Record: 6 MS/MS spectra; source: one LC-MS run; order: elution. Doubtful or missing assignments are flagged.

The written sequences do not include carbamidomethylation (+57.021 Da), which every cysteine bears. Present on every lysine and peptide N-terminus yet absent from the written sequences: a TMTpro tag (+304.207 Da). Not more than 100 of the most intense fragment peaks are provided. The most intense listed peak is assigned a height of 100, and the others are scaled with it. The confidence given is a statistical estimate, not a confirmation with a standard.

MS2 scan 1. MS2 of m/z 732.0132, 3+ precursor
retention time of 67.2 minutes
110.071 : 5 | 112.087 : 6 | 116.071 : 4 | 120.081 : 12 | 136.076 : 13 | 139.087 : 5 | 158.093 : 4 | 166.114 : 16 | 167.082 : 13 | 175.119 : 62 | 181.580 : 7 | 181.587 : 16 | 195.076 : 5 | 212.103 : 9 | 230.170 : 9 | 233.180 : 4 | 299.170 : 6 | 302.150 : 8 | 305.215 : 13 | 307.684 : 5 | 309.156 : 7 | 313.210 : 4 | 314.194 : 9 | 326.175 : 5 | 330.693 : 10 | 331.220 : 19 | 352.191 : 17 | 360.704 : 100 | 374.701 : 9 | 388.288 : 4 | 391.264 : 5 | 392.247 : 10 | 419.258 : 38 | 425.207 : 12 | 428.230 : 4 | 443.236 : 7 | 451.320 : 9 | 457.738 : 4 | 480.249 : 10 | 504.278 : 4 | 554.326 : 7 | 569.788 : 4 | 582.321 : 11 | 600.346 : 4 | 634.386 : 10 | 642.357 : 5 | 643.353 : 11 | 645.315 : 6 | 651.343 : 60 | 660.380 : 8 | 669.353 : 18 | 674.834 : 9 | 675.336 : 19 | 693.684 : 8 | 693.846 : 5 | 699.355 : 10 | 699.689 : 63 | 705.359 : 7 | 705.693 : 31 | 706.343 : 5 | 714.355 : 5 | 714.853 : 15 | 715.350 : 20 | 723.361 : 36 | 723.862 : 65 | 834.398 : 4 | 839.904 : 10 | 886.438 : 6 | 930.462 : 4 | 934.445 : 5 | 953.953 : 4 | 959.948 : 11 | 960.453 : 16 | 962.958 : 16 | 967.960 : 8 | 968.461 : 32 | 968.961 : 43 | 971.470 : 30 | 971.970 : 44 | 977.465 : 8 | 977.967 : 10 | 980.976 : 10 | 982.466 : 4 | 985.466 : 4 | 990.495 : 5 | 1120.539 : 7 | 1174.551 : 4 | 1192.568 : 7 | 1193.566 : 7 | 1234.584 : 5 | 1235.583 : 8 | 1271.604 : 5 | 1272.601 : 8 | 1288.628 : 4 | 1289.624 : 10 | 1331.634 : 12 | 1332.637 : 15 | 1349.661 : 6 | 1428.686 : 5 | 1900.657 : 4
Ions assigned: 112.087 R-NH3 immonium | 120.081 F immonium | 136.076 Y immonium | 158.093 y1-NH3 | 166.114 y2 2+ | 175.119 y1 | 305.215 intact tag | 309.156 internal PPN | 313.210 y2-H2O | 314.194 y2-NH3 | 330.693 y5 2+ | 331.220 y2 | 391.264 a1 | 419.258 b1 | 443.236 y3-NH3 | 554.326 a2 | 582.321 b2 | 643.353 y5-NH3 | 651.343 b3-H3PO4 | 660.380 y5 | 674.834 y11 2+ | 699.355 prec-H3PO4 3+ | 714.355 y12-H2O 2+ | 714.853 y12-NH3 2+ | 715.350 y12-NH3 2+ M+1 | 723.361 y12 2+ | 886.438 y7-NH3 | 990.495 y8 | 1120.539 y9-NH3 | 1234.584 y10-NH3 | 1235.583 y10-NH3 M+1 | 1331.634 y11-NH3 | 1332.637 y11-NH3 M+1 | 1428.686 y12-NH3
Likeliest peptide: NYS(ph)PPNFSNESIERR
Probability: 99%
Bond coverage: 8 of 14

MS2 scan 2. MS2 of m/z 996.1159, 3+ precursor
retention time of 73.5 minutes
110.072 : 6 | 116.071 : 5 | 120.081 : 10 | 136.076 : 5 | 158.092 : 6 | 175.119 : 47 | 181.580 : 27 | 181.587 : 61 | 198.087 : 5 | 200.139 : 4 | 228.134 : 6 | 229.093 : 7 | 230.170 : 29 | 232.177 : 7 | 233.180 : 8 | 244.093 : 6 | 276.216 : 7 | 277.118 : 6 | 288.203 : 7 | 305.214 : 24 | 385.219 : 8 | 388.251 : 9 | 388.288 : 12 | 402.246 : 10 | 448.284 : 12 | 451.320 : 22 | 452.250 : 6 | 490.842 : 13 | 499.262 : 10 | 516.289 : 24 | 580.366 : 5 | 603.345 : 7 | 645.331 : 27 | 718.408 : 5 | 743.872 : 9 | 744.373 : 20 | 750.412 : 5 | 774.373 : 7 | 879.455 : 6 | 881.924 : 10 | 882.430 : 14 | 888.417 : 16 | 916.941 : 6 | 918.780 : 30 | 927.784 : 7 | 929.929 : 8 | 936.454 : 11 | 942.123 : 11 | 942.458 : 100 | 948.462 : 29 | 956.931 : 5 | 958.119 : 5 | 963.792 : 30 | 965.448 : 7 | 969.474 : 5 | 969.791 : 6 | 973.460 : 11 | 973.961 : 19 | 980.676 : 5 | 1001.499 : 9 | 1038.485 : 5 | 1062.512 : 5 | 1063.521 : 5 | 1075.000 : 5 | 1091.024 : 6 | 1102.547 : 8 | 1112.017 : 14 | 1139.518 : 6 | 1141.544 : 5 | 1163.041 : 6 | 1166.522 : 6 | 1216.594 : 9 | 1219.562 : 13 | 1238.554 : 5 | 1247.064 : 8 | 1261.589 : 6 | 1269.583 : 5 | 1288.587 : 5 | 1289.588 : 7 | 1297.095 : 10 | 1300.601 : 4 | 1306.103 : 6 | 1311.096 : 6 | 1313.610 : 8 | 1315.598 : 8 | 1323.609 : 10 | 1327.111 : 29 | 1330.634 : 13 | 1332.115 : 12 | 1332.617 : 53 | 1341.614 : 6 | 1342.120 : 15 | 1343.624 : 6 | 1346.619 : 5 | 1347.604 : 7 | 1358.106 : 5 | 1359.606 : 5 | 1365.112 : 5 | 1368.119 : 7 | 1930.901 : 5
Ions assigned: 120.081 F immonium | 158.092 y1-NH3 | 175.119 y1 | 288.203 y2 | 305.214 intact tag | 385.219 y3-NH3 | 402.246 y3 | 452.250 b1 | 499.262 y4-NH3 | 516.289 y4 | 603.345 b3-CH4SO | 645.331 y5 | 743.872 y12 2+ | 750.412 b4-CH4SO | 774.373 y6 | 879.455 b5-CH4SO | 881.924 y14 2+ | 882.430 y14 2+ M+1 | 888.417 y7 | 973.460 y16-H3PO4 2+ | 973.961 y16-H3PO4 2+ M+1 | 1001.499 y8 | 1102.547 y9 | 1216.594 y10 | 1313.610 y11-NH3 | 1330.634 y11
Likeliest peptide: M(ox)NTFENS(ph)FERNNTLNEENNLR
Probability: 80%
Lower-ranked matches: M(ox)NT(ph)FENSFERNNTLNEENNLR (15%)
Localization is not certain.

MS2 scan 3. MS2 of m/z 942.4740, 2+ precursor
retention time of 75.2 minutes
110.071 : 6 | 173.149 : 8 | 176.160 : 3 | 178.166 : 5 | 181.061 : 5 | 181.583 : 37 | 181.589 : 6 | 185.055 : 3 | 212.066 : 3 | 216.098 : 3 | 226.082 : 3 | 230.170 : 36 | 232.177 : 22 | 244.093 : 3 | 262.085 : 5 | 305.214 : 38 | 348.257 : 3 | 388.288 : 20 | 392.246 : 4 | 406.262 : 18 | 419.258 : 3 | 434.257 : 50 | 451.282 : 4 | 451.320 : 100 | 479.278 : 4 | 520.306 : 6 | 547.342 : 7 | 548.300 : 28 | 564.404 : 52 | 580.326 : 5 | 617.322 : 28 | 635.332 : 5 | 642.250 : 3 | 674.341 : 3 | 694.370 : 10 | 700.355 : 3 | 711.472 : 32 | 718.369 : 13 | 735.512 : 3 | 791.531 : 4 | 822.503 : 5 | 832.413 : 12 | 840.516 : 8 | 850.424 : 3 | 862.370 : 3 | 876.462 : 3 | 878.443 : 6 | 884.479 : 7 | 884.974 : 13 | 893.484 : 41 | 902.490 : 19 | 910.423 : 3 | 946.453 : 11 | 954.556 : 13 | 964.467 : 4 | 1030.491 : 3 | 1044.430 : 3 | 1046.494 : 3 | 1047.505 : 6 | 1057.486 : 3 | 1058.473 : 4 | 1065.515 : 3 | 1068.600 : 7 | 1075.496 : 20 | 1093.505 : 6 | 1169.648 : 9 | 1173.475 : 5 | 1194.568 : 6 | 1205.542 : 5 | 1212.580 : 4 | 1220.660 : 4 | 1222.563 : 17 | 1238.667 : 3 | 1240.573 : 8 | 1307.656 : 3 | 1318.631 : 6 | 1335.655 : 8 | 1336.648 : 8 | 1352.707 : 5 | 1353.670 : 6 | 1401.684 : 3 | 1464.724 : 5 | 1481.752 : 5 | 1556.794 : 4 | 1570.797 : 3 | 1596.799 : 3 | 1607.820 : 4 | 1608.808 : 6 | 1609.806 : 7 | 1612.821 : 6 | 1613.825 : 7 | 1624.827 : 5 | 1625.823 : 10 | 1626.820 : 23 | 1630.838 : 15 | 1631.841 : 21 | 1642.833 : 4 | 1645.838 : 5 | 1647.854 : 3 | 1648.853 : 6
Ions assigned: 216.098 internal TN | 226.082 internal NE-H2O | 244.093 internal NE | 305.214 intact tag | 406.262 a1 | 434.257 b1 | 451.320 y1 | 520.306 a2 | 548.300 b2 | 564.404 y2 | 617.322 b3-H3PO4 | 711.472 y3 | 718.369 b4-H3PO4 | 822.503 y4-H2O | 832.413 b5-H3PO4 | 840.516 y4 | 893.484 prec-H3PO4 2+ | 946.453 b6-H3PO4 | 954.556 y5 | 1044.430 b6 | 1068.600 y6 | 1075.496 b7-H3PO4 | 1169.648 y7 | 1173.475 b7 | 1222.563 b8-H3PO4 | 1238.667 y8-H3PO4 | 1318.631 y8-H2O | 1335.655 b9-H3PO4 | 1336.648 y8 | 1352.707 y9-H3PO4
Likeliest peptide: ENS(ph)TNNEFLK
Probability: 55%
Lower-ranked matches: ENST(ph)NNEFLK (45%)
Localization is not certain.

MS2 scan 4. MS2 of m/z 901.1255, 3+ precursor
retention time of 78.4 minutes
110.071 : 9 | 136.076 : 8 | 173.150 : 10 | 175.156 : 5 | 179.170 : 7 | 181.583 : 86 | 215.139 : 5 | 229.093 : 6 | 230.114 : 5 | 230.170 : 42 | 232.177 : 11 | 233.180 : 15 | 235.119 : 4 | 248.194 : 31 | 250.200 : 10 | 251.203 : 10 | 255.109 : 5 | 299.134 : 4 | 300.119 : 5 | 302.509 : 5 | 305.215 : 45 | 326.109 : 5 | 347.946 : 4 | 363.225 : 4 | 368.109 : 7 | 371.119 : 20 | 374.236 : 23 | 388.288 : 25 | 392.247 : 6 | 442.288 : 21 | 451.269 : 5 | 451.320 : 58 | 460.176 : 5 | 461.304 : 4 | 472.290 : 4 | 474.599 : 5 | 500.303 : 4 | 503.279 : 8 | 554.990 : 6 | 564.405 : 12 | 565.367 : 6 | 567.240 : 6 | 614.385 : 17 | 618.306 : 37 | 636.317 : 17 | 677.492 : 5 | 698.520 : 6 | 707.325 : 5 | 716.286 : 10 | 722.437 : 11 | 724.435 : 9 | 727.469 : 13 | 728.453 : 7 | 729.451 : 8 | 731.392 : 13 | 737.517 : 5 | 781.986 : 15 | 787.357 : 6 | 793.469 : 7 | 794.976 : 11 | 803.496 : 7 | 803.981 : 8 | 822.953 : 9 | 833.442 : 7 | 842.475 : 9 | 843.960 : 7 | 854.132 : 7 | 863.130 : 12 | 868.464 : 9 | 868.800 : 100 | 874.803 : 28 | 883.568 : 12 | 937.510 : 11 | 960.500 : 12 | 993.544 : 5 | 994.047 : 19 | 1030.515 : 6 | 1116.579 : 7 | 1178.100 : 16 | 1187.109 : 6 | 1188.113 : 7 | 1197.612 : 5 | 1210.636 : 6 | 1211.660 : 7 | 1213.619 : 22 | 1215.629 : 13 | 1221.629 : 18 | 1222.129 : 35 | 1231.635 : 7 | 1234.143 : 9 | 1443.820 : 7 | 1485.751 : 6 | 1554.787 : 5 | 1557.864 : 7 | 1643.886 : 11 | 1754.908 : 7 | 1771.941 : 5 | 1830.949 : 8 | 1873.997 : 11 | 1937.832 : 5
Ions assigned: 136.076 Y immonium | 305.215 intact tag | 442.288 y4 2+ | 451.320 y1 | 503.279 b2-H3PO4 | 614.385 y2 | 618.306 b3-H3PO4 | 716.286 b3 | 727.469 y3 | 731.392 b4-H3PO4 | 868.464 prec-H3PO4 3+ | 883.568 y4 | 960.500 b6-H3PO4 | 993.544 y14 2+ | 1211.660 y7-NH3 | 1643.886 y11 | 1754.908 y12-NH3 | 1771.941 y12
Likeliest peptide: S(ph)EDITQSNTLTEDRIYK
Probability: 99%
Bond coverage: 7 of 16

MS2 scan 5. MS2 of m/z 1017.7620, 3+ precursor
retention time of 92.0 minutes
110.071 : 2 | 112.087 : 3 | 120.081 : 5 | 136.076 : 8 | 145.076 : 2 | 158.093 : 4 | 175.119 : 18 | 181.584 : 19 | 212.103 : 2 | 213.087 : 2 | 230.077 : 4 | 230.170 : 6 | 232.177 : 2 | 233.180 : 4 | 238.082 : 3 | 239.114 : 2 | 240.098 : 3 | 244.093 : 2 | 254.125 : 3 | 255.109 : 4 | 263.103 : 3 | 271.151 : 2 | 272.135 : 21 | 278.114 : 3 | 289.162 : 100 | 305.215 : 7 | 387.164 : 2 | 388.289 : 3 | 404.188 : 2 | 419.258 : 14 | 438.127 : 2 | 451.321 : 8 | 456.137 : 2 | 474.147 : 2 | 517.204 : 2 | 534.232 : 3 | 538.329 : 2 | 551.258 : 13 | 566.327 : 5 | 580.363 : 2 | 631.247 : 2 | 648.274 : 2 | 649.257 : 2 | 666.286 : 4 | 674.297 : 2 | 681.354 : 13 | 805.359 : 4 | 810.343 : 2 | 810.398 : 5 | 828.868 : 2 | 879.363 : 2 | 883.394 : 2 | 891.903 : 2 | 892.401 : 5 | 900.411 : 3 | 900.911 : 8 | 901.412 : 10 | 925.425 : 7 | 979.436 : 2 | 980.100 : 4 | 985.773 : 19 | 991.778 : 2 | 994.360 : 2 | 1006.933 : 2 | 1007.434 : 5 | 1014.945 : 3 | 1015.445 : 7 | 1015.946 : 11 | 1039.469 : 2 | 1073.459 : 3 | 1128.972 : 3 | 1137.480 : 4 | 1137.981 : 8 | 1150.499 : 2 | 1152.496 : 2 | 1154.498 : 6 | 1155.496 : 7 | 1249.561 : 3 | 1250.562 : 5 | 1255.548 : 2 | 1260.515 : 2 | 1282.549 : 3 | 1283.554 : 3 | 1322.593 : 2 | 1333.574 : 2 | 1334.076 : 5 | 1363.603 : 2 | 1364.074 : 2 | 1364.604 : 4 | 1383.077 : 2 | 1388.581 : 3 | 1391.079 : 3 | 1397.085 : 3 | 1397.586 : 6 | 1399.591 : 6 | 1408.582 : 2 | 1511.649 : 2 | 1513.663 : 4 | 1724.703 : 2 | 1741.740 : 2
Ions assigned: 112.087 R-NH3 immonium | 120.081 F immonium | 136.076 Y immonium | 158.093 y1-NH3 | 175.119 y1 | 230.077 internal DN | 244.093 internal DQ | 263.103 internal FD | 271.151 y2-H2O | 272.135 y2-NH3 | 278.114 internal YN | 289.162 y2 | 305.215 intact tag | 387.164 y3-NH3 | 404.188 y3 | 419.258 b1 | 474.147 internal DEDN | 534.232 y4-NH3 | 538.329 a2 | 551.258 y4 | 566.327 b2 | 648.274 y5-H2O | 649.257 y5-NH3 | 666.286 y5 | 681.354 b3 | 805.359 y6-NH3 | 810.398 b4 | 900.411 y14-H3PO4 2+ | 925.425 b5 | 1014.945 y16-H3PO4 2+ | 1015.445 y16-H3PO4 2+ M+1 | 1015.946 y16-H3PO4 2+ M+2 | 1039.469 b6 | 1154.498 b7 | 1155.496 b7 M+1 | 1282.549 b8 | 1283.554 b8 M+1
Likeliest peptide: NFDEDNDQQYNVS(ph)FERDFDNR
Probability: 99%
Bond coverage: 13 of 20

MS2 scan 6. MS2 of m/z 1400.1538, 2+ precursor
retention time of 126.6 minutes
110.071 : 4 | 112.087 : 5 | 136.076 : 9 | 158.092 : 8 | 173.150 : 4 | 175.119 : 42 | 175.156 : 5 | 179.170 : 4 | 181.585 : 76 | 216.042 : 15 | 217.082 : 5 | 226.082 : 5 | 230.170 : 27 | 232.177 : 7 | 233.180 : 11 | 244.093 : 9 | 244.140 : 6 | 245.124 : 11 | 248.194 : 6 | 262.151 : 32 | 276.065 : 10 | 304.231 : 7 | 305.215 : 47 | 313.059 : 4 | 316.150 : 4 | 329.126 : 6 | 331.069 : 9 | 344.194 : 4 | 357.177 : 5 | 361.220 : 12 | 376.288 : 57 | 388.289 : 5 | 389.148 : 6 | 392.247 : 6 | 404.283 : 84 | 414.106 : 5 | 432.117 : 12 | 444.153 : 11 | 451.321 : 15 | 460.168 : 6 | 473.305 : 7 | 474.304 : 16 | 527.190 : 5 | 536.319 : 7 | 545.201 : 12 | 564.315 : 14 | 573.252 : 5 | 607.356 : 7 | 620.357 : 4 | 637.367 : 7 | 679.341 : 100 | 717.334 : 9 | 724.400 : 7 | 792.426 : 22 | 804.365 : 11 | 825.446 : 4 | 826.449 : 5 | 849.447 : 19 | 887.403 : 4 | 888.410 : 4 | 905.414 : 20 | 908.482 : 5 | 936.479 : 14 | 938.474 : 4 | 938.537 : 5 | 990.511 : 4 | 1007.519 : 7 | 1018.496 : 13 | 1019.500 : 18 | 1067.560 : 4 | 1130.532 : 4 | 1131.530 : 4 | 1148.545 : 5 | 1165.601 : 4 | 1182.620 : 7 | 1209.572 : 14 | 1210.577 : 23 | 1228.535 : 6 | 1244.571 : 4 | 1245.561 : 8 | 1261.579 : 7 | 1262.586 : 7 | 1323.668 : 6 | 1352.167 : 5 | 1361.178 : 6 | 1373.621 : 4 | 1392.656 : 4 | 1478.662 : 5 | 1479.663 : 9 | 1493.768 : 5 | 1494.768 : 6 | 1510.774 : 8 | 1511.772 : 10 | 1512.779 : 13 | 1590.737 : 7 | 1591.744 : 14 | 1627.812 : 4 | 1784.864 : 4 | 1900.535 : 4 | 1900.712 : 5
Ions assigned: 112.087 R-NH3 immonium | 136.076 Y immonium | 158.092 y1-NH3 | 175.119 y1 | 216.042 Y(ph) immonium | 217.082 internal SE | 226.082 internal EN-H2O | 244.093 internal EN | 244.140 y2-H2O | 245.124 y2-NH3 | 262.151 y2 | 276.065 internal CD | 305.215 intact tag | 313.059 internal SY(ph)-H2O | 316.150 internal SDI | 331.069 internal SY(ph) | 344.194 y3-NH3 | 357.177 internal NEI | 361.220 y3 | 376.288 a1 | 389.148 internal CDL | 404.283 b1 | 414.106 internal TSY(ph)-H2O | 432.117 internal TSY(ph) | 444.153 internal SY(ph)L | 460.168 internal SENE | 474.304 y4 | 536.319 a2 | 545.201 internal ITSY(ph) | 564.315 b2 | 679.341 b3 | 717.334 y5 | 792.426 b4 | 804.365 y6 | 849.447 b5 | 887.403 y7-H2O | 888.410 y7-H2O M+1 | 905.414 y7 | 908.482 a6 | 936.479 b6 | 1007.519 b7 | 1018.496 y8 | 1209.572 b9 | 1261.579 y10 | 1262.586 y10 M+1 | 1590.737 y13
Likeliest peptide: VCDLGSASDISENEITSY(ph)LVSR
Probability: 98%
Bond coverage: 17 of 21

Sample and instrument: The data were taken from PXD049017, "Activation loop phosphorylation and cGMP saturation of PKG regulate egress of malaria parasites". Sample: Plasmodium falciparum 3D7. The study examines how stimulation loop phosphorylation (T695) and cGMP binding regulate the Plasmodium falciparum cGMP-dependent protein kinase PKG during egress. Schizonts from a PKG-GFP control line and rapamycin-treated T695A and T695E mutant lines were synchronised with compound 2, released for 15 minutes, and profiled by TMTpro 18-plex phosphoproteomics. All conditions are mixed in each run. Sample details: strain: 3D7; material: schizonts; treatment: compound 2 for 2 h then washout for 15 min; extract: phosphopeptides (SMOAC TiO2 and Fe-NTA), high pH reversed-phase fraction; tmt mix: PKG-GFP control, pkg T695A and pkg T695E lines (rapamycin treated), 3 biological x 2 technical replicates; fraction: 4. Proteins were subjected to digestion with trypsin. The instrument was Orbitrap Eclipse, and the fragmentation method was HCD.